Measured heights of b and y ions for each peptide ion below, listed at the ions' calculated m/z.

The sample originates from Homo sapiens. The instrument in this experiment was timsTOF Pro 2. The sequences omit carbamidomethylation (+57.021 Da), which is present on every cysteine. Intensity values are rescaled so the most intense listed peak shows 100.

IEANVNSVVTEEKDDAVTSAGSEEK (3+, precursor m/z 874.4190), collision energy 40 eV
Peak: 243.134, Intensity: 66 [b2]
Peak: 314.171, Intensity: 86 [b3]
Peak: 428.214, Intensity: 100 [b4]
Peak: 454.222, Intensity: 58 [y9(2+)]
Peak: 527.282, Intensity: 65 [b5]
Peak: 549.251, Intensity: 94 [y5]
Peak: 641.325, Intensity: 67 [b6]
Peak: 707.321, Intensity: 68 [y7]
Peak: 733.336, Intensity: 95 [y14(2+)]
Peak: 808.368, Intensity: 57 [y8]
Peak: 827.426, Intensity: 99 [b8]
Peak: 848.381, Intensity: 65 [y16(2+)]
Peak: 897.916, Intensity: 53 [y17(2+)]
Peak: 907.437, Intensity: 29 [y9]
Peak: 907.444, Intensity: 36 [b17(2+)]
Peak: 978.474, Intensity: 25 [y10]
Peak: 990.966, Intensity: 41 [y19(2+)]
Peak: 1047.987, Intensity: 62 [y20(2+)]
Peak: 1093.501, Intensity: 74 [y11]
Peak: 1097.521, Intensity: 86 [y21(2+)]
Peak: 1154.543, Intensity: 91 [y22(2+)]
Peak: 1190.062, Intensity: 6 [y23(2+)]
Peak: 1238.072, Intensity: 49 [b24(2+)]
Peak: 1254.583, Intensity: 79 [y24(2+)]

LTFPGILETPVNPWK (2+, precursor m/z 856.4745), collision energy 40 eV
Peak: 430.245, Intensity: 37 [y3]
Peak: 459.260, Intensity: 95 [b4]
Peak: 740.409, Intensity: 53 [y6]
Peak: 841.457, Intensity: 100 [y7]
Peak: 970.499, Intensity: 35 [y8]
Peak: 972.540, Intensity: 24 [b9]
Peak: 1083.583, Intensity: 37 [y9]
Peak: 1350.742, Intensity: 49 [y12]

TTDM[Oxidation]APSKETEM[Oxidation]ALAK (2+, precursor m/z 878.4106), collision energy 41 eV
Peak: 402.271, Intensity: 56 [y4]
Peak: 465.165, Intensity: 100 [b4]
Peak: 536.202, Intensity: 45 [b5]
Peak: 1220.619, Intensity: 42 [y11]
Peak: 1538.671, Intensity: 81 [b14]

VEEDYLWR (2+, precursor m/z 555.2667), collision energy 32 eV
Peak: 229.118, Intensity: 22 [b2]
Peak: 358.161, Intensity: 14 [b3]
Peak: 361.198, Intensity: 10 [y2]
Peak: 473.188, Intensity: 10 [b4]
Peak: 474.282, Intensity: 36 [y3]
Peak: 636.251, Intensity: 7 [b5]
Peak: 637.346, Intensity: 30 [y4]
Peak: 752.373, Intensity: 33 [y5]
Peak: 881.415, Intensity: 100 [y6]
Peak: 1010.458, Intensity: 28 [y7]

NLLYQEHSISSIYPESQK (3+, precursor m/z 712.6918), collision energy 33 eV
Peak: 341.218, Intensity: 52 [b3]
Peak: 432.727, Intensity: 69 [y7(2+)]
Peak: 449.725, Intensity: 74 [b7(2+)]
Peak: 491.246, Intensity: 51 [y4]
Peak: 493.241, Intensity: 100 [b8(2+)]
Peak: 588.299, Intensity: 51 [y5]
Peak: 751.362, Intensity: 86 [y6]
Peak: 816.897, Intensity: 41 [y14(2+)]
Peak: 864.446, Intensity: 31 [y7]
Peak: 898.429, Intensity: 40 [y15(2+)]
Peak: 898.442, Intensity: 42 [b7]
Peak: 951.478, Intensity: 38 [y8]
Peak: 954.971, Intensity: 42 [y16(2+)]
Peak: 985.474, Intensity: 33 [b8]
Peak: 1038.510, Intensity: 9 [y9]
Peak: 1151.594, Intensity: 32 [y10]

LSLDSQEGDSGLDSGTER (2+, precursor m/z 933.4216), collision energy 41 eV
Peak: 314.207, Intensity: 73 [b3]
Peak: 429.234, Intensity: 48 [b4]
Peak: 462.231, Intensity: 84 [y4]
Peak: 516.266, Intensity: 63 [b5]
Peak: 549.263, Intensity: 67 [y5]
Peak: 644.325, Intensity: 63 [b6]
Peak: 664.290, Intensity: 6 [y6]
Peak: 773.368, Intensity: 70 [b7]
Peak: 830.389, Intensity: 57 [b8]
Peak: 834.395, Intensity: 29 [y8]
Peak: 921.427, Intensity: 66 [y9]
Peak: 945.416, Intensity: 14 [b9]
Peak: 1032.448, Intensity: 26 [b10]
Peak: 1093.476, Intensity: 49 [y11]
Peak: 1222.518, Intensity: 100 [y12]
Peak: 1350.577, Intensity: 46 [y13]
Peak: 1552.636, Intensity: 35 [y15]

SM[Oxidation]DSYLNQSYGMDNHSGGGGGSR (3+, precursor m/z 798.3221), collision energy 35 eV
Peak: 350.102, Intensity: 82 [b3]
Peak: 437.134, Intensity: 67 [b4]
Peak: 443.200, Intensity: 77 [y10(2+)]
Peak: 500.713, Intensity: 71 [y11(2+)]
Peak: 547.258, Intensity: 11 [y7]
Peak: 594.744, Intensity: 42 [y13(2+)]
Peak: 600.197, Intensity: 45 [b5]
Peak: 634.290, Intensity: 55 [y8]
Peak: 676.276, Intensity: 100 [y14(2+)]
Peak: 713.281, Intensity: 58 [b6]
Peak: 719.792, Intensity: 84 [y15(2+)]
Peak: 771.349, Intensity: 50 [y9]
Peak: 783.821, Intensity: 67 [y16(2+)]
Peak: 827.324, Intensity: 37 [b7]
Peak: 840.843, Intensity: 63 [y17(2+)]
Peak: 885.392, Intensity: 50 [y10]
Peak: 897.385, Intensity: 74 [y18(2+)]
Peak: 955.383, Intensity: 27 [b8]
Peak: 978.916, Intensity: 58 [y19(2+)]
Peak: 1022.432, Intensity: 63 [y20(2+)]
Peak: 1042.415, Intensity: 24 [b9]
Peak: 1079.946, Intensity: 88 [y21(2+)]
Peak: 1438.576, Intensity: 23 [y15]

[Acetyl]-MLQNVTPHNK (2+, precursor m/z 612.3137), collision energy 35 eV
Peak: 287.142, Intensity: 100 [b2]
Peak: 415.201, Intensity: 82 [b3]
Peak: 495.267, Intensity: 54 [y4]
Peak: 529.244, Intensity: 71 [b4]
Peak: 596.315, Intensity: 73 [y5]
Peak: 695.383, Intensity: 48 [y6]
Peak: 809.426, Intensity: 47 [y7]
Peak: 937.485, Intensity: 49 [y8]

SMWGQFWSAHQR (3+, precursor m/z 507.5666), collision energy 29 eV
Peak: 303.178, Intensity: 100 [y2]
Peak: 440.236, Intensity: 60 [y3]
Peak: 466.230, Intensity: 36 [y7(2+)]
Peak: 530.260, Intensity: 76 [y8(2+)]
Peak: 558.770, Intensity: 99 [y9(2+)]
Peak: 598.306, Intensity: 40 [y5]
Peak: 651.810, Intensity: 73 [y10(2+)]
Peak: 784.385, Intensity: 51 [y6]
Peak: 931.453, Intensity: 75 [y7]
Peak: 1116.533, Intensity: 38 [y9]

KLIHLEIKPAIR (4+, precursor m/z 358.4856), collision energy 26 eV
Peak: 288.203, Intensity: 18 [y2]
Peak: 292.698, Intensity: 25 [y5(2+)]
Peak: 359.240, Intensity: 42 [y3]
Peak: 456.293, Intensity: 100 [y4]
Peak: 492.329, Intensity: 26 [b4]
Peak: 538.832, Intensity: 31 [y9(2+)]
Peak: 584.388, Intensity: 28 [y5]
Peak: 605.413, Intensity: 19 [b5]
Peak: 697.472, Intensity: 20 [y6]
Peak: 734.456, Intensity: 15 [b6]
Peak: 826.515, Intensity: 48 [y7]
Peak: 939.599, Intensity: 18 [y8]

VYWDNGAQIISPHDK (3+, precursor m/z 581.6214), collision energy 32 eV
Peak: 262.140, Intensity: 54 [y2]
Peak: 399.199, Intensity: 54 [y3]
Peak: 496.251, Intensity: 80 [y4]
Peak: 583.283, Intensity: 73 [y5]
Peak: 647.823, Intensity: 40 [y12(2+)]
Peak: 696.367, Intensity: 100 [y6]
Peak: 735.310, Intensity: 80 [b6]
Peak: 740.863, Intensity: 13 [y13(2+)]
Peak: 741.362, Intensity: 85 [b13(2+)]
Peak: 806.347, Intensity: 33 [b7]
Peak: 809.452, Intensity: 50 [y7]
Peak: 822.394, Intensity: 34 [y14(2+)]
Peak: 934.405, Intensity: 44 [b8]
Peak: 937.510, Intensity: 70 [y8]
Peak: 1008.547, Intensity: 26 [y9]
Peak: 1047.489, Intensity: 37 [b9]